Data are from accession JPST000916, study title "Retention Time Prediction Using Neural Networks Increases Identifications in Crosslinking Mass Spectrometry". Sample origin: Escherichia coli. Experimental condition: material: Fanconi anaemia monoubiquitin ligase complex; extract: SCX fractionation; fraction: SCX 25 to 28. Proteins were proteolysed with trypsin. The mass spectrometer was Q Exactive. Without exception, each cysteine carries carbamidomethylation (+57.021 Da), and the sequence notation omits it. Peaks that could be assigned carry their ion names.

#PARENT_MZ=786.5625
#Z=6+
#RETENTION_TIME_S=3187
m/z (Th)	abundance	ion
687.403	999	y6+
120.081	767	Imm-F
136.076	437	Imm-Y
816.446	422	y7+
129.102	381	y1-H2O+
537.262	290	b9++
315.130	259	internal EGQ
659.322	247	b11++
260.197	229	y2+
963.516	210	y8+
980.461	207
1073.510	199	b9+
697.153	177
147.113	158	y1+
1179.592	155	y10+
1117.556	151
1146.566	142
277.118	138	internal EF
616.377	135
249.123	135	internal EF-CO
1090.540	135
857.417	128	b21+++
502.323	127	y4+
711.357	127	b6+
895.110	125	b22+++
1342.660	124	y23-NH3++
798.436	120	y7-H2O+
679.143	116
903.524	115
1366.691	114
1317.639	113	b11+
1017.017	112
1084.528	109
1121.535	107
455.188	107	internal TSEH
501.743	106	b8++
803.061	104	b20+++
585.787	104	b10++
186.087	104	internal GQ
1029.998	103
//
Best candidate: SNKPFHYQAPFPLKKDDTEYYLLTSEHVSVSEFEGQEILK
Probability correct: 0.90
Molecular formula: C217H321N51O67 | Mass error: +0.7 ppm | Matched intensity: 79% | Backbone bonds with an ion: 15 of 39 | Protein's organism: Escherichia coli